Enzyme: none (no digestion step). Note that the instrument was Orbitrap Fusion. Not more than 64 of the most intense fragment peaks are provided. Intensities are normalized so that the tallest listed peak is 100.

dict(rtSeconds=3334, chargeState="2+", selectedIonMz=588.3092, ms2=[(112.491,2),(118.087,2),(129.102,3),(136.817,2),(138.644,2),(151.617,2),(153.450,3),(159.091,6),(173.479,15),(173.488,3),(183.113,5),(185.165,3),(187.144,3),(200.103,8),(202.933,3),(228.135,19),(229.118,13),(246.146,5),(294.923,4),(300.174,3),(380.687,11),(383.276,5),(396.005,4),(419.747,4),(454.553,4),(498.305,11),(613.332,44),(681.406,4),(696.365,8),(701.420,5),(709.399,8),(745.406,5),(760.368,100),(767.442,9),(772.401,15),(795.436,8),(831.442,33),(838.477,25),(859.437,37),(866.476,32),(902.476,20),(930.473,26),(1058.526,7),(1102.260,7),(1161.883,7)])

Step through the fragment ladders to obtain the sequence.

The precursor, m/z 588.3092 with charge state 2+, has neutral mass 1174.604 Da.

b ions, from the N-terminus, starting at a proton (1.007):
b? 383.276: +382.269 = an unread stretch
b? 498.305: +115.029 = D
b? 613.332: +115.027 = D
b? 760.368: +147.036 = M(+15.99)
b? 859.437: +99.069 = V
b? 930.473: +71.036 = A
b? 1058.526: +128.053 = Q
MH+ less water exceeds the last b ion by 99.07, corresponding to V

What the steps support is (382.269 Da)DDM(ox)VAQV; they leave the rest open.

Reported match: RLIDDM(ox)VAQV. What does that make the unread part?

- RLI: calculated 382.269, observed 382.269
Total: 1174.602 Da calculated, 1174.604 Da from the precursor.

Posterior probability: 0.99
Marked peaks: 118.087 [y1], 200.103 [internal AQ], 228.135 [y2-H2O], 229.118 [y2-NH3], 246.146 [y2], 380.687 [b6++], 383.276 [b3], 498.305 [b4], 613.332 [b5], 696.365 [b6-CH4SO], 760.368 [b6], 795.436 [b7-CH4SO], 831.442 [a7], 859.437 [b7], 866.476 [b8-CH4SO], 902.476 [a8], 930.473 [b8], 1058.526 [b9]